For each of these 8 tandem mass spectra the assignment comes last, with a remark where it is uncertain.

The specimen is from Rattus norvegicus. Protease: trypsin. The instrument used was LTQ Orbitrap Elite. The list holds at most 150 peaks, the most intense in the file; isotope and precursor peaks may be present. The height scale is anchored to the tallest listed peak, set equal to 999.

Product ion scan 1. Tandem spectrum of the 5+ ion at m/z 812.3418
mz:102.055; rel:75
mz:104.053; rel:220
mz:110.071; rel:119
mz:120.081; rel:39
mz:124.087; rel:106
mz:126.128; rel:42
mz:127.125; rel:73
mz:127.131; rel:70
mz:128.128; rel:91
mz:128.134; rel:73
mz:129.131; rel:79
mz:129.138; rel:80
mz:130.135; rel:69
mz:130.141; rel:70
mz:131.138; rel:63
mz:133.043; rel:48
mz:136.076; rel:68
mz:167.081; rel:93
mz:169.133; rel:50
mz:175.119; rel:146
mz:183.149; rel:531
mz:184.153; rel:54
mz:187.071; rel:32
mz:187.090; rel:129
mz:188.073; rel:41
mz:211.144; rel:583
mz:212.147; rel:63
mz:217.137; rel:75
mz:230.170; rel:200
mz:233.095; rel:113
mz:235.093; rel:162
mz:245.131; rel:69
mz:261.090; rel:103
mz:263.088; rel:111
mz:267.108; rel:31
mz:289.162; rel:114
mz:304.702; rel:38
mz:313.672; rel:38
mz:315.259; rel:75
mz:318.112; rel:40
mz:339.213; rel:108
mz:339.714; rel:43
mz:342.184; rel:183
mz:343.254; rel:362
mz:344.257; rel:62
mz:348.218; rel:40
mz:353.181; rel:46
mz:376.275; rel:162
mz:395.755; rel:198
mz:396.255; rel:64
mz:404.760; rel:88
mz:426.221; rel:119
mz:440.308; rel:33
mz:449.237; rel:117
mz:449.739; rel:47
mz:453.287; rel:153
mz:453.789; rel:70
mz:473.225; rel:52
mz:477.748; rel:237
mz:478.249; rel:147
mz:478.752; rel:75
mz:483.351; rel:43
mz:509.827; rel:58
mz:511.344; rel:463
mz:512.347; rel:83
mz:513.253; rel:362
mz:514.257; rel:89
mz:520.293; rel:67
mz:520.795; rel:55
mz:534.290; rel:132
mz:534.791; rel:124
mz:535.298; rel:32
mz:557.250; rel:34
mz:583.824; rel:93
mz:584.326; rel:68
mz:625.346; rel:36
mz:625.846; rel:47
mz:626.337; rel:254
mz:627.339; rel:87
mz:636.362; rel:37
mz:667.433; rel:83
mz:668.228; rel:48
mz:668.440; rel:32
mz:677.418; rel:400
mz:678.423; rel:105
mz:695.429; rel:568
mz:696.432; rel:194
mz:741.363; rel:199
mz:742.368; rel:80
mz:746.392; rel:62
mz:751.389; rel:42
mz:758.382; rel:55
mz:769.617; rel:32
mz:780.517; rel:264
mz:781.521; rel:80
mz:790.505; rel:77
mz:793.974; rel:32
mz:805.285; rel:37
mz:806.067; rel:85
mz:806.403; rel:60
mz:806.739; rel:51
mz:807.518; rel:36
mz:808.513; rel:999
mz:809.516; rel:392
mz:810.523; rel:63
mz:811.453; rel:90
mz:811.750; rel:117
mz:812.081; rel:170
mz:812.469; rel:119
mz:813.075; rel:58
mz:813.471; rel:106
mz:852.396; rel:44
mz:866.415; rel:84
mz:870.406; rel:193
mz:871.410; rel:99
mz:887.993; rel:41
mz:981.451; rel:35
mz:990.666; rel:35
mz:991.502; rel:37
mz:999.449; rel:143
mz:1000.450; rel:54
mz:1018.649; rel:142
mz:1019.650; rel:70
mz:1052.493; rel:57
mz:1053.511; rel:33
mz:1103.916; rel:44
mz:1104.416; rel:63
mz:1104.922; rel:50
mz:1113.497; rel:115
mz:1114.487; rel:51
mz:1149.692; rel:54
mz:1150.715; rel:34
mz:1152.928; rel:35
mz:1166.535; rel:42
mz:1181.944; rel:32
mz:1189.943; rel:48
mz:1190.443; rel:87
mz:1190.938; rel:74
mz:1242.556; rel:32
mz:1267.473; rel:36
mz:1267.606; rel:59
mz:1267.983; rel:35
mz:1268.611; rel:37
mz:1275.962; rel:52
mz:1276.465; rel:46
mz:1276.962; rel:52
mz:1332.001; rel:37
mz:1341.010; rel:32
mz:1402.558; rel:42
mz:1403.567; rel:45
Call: none found

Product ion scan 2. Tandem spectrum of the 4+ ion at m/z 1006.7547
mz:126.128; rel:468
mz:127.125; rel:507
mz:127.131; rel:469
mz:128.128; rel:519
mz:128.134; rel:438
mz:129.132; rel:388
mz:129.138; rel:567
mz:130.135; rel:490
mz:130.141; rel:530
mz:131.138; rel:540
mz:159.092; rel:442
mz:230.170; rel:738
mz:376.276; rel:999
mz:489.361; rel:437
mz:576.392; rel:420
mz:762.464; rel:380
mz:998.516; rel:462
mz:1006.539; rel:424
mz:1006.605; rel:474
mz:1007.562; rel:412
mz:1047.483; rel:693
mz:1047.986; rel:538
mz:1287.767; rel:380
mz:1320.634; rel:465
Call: not identified

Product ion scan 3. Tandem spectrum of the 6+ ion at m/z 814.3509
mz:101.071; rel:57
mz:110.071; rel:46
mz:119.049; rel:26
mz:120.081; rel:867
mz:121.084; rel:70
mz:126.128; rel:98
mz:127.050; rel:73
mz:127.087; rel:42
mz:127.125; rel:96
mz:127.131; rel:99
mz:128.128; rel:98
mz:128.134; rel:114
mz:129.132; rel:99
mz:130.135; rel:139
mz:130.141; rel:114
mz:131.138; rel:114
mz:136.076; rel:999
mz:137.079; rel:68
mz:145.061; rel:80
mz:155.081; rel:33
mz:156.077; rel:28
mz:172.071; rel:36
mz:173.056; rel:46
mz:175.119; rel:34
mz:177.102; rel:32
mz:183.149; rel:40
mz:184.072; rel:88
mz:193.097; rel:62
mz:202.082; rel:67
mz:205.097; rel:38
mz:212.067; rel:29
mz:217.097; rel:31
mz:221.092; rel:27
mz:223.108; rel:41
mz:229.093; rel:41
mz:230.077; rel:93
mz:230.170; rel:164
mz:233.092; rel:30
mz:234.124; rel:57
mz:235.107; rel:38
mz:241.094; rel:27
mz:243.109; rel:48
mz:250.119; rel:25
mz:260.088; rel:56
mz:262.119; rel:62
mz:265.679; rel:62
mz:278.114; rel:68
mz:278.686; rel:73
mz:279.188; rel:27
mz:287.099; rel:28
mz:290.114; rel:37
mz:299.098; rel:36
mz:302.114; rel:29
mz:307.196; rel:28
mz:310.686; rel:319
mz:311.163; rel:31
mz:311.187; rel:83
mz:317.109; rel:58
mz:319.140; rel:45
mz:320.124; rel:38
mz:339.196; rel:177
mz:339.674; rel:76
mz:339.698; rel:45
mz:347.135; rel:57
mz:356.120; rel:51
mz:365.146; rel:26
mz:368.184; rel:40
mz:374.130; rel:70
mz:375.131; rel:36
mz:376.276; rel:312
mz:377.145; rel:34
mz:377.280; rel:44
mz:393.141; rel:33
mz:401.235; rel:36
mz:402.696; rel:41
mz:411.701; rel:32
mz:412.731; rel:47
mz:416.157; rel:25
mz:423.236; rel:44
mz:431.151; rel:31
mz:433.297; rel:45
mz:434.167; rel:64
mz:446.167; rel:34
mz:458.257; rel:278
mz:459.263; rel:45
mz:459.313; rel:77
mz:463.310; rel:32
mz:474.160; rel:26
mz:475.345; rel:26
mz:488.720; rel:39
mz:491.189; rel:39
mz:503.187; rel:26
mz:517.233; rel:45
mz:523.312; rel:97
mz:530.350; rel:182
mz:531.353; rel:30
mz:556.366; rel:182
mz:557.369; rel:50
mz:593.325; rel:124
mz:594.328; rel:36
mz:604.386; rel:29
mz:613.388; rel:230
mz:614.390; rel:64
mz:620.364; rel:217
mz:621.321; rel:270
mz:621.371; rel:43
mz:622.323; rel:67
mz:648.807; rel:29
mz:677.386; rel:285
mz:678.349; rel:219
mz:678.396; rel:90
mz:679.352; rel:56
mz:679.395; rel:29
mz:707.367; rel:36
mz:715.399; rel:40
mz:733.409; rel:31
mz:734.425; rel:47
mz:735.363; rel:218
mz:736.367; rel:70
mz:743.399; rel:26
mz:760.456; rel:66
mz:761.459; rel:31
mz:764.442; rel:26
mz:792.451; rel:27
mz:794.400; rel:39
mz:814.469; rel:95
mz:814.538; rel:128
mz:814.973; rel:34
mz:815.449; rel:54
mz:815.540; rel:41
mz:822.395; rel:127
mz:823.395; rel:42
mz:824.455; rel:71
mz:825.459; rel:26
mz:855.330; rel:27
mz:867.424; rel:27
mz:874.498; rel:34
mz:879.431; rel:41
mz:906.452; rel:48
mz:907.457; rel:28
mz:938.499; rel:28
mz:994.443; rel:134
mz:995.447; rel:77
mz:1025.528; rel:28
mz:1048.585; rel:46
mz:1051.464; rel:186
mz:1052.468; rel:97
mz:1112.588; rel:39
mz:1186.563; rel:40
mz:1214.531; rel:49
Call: unidentified

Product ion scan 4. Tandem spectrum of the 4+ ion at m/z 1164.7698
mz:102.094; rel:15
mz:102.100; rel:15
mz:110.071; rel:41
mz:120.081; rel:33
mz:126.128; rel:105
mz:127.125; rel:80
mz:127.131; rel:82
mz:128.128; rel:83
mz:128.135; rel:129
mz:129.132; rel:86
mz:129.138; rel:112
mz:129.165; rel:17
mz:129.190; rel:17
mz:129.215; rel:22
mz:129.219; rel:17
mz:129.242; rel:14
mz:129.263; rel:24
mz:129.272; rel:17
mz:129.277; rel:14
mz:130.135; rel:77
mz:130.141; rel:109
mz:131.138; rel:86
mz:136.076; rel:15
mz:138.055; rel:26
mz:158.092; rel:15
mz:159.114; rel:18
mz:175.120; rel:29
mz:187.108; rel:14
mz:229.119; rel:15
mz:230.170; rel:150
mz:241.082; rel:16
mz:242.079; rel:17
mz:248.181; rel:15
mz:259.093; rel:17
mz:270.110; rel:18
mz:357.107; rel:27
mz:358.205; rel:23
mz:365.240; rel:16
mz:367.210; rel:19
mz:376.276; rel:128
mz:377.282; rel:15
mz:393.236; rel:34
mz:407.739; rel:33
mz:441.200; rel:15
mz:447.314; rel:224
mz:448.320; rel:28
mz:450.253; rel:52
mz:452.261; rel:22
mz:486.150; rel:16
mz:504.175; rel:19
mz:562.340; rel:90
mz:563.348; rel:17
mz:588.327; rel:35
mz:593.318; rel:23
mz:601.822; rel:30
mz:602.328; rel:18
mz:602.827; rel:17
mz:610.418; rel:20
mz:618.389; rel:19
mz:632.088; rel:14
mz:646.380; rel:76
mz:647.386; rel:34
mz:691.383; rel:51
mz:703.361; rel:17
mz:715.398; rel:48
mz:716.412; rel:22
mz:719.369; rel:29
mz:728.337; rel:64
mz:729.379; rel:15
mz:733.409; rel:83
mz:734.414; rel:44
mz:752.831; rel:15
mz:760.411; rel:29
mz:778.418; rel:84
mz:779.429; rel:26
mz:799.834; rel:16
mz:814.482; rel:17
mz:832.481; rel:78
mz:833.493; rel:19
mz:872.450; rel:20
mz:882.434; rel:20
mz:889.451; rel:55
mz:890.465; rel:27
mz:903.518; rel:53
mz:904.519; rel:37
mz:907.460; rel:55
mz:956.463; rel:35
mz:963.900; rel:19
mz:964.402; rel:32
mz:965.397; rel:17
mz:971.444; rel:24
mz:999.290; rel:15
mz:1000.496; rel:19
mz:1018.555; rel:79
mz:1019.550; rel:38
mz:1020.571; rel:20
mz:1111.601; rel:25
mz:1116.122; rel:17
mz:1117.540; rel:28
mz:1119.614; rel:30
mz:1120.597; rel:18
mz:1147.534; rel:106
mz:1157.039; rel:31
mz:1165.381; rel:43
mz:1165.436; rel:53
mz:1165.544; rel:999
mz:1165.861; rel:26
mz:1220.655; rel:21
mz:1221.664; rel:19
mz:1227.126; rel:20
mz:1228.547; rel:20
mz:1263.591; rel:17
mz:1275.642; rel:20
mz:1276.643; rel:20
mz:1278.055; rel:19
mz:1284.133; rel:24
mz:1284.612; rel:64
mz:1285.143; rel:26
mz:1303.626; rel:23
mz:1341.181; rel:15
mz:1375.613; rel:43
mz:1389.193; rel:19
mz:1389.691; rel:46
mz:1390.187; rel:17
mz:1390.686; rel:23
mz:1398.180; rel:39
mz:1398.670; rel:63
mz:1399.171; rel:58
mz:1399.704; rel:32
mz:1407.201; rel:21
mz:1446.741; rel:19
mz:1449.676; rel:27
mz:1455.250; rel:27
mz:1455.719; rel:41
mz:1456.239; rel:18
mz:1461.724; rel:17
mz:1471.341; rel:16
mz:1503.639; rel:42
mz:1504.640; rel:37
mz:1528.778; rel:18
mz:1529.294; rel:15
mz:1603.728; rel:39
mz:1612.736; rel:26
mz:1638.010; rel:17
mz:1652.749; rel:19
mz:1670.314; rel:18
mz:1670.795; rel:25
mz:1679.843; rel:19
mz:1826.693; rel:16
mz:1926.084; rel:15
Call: none found

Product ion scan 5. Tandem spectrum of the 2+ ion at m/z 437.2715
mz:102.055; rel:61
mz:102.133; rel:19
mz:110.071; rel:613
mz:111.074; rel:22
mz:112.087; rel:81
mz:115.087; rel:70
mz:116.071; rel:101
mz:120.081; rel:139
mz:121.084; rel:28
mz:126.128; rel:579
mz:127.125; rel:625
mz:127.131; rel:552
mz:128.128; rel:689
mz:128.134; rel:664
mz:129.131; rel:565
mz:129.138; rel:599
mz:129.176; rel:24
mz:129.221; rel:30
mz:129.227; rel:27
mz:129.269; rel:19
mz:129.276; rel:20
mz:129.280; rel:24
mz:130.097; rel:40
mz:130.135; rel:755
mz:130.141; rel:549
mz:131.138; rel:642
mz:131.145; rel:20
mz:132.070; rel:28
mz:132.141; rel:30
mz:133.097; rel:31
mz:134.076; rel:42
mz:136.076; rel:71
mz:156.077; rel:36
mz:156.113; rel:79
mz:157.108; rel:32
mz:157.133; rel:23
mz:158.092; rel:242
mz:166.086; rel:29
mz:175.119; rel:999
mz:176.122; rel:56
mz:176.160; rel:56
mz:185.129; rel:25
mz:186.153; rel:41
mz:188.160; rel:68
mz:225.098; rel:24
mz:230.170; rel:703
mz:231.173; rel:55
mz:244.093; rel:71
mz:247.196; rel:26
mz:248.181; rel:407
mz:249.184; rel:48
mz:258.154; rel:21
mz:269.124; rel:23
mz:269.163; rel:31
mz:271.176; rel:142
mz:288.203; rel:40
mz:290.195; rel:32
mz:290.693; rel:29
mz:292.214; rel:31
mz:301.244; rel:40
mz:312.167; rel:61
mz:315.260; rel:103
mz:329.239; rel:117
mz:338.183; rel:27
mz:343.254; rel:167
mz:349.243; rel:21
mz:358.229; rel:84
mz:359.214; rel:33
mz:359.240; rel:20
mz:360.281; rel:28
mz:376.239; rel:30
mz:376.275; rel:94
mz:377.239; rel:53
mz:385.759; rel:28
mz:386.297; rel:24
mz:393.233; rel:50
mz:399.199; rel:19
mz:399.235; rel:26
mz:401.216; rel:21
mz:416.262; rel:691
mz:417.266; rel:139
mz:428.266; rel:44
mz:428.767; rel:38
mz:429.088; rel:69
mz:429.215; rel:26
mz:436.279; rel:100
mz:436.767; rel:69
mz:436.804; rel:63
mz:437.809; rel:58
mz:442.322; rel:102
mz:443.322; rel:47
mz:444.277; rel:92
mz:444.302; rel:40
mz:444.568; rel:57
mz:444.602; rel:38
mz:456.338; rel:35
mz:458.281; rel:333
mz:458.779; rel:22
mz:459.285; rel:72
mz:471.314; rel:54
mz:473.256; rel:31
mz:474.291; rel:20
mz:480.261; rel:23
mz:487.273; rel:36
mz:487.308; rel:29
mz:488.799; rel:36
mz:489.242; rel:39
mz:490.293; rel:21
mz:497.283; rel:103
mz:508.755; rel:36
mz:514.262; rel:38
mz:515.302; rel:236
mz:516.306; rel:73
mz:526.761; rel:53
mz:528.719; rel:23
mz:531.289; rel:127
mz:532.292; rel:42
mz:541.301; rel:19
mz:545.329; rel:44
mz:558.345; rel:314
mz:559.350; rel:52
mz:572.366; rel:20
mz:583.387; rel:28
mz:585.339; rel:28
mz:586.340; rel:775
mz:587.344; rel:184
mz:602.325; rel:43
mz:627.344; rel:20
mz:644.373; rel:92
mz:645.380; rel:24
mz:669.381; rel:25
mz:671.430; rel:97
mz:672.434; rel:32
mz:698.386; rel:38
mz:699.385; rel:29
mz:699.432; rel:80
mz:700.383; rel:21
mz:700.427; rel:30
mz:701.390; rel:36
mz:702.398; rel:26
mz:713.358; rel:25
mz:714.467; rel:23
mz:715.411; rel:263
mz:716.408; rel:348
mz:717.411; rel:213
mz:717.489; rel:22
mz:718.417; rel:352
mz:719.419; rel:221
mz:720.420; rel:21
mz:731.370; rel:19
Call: no reliable match

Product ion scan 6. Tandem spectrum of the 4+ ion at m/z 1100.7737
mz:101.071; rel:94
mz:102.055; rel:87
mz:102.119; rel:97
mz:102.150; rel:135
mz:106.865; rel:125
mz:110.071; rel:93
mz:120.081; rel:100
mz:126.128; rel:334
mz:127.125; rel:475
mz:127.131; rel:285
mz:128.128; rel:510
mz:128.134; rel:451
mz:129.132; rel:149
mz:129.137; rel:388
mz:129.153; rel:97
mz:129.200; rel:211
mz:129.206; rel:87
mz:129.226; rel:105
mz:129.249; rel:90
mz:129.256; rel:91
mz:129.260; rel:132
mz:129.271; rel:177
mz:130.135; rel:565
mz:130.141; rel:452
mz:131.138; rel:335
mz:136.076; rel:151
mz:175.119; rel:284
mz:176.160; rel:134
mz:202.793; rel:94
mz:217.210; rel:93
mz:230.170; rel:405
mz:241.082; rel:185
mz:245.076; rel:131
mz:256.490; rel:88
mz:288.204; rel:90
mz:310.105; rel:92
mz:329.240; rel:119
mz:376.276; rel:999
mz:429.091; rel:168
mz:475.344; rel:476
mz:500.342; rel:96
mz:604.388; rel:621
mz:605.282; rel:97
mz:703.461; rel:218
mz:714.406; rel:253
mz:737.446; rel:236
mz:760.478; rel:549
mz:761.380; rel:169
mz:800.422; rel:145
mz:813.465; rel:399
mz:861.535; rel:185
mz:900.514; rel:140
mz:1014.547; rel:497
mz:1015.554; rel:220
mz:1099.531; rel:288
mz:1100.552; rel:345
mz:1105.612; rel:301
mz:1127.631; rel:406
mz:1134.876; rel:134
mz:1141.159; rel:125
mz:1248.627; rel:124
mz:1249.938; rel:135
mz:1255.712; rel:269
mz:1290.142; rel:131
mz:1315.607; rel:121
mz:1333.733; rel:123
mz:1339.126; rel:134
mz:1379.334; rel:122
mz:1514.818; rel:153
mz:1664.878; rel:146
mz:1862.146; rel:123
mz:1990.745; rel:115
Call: no confident match

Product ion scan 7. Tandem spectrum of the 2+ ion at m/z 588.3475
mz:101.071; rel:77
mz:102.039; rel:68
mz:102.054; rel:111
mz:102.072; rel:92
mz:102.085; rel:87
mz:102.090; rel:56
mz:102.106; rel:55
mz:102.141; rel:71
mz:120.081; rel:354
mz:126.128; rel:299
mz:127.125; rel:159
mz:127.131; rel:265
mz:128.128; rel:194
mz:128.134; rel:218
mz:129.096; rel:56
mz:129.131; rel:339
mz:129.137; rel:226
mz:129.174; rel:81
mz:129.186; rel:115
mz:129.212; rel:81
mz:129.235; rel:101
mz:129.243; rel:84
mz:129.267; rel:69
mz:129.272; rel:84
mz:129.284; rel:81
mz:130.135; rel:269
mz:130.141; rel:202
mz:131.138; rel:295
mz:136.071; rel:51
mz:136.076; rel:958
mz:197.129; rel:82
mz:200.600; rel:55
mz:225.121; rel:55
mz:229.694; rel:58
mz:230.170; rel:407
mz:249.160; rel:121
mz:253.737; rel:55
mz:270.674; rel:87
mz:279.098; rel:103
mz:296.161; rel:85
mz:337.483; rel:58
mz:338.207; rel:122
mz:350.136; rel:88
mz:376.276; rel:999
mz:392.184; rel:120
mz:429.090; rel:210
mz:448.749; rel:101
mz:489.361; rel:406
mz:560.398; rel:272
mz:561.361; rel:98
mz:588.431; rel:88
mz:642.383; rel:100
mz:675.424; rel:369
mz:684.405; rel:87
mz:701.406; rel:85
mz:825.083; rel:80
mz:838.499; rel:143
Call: no peptide assigned

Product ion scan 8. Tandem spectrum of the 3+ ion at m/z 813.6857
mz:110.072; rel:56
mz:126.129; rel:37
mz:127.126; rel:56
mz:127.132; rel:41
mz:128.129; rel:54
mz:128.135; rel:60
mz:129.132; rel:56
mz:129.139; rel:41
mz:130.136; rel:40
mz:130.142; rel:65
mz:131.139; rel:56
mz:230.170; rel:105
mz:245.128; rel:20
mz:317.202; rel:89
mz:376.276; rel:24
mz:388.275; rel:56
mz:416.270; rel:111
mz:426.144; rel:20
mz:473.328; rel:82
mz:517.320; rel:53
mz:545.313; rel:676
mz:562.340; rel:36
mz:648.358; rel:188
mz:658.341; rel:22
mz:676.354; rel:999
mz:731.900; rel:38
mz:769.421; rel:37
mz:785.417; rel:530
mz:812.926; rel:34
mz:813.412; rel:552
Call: no confident match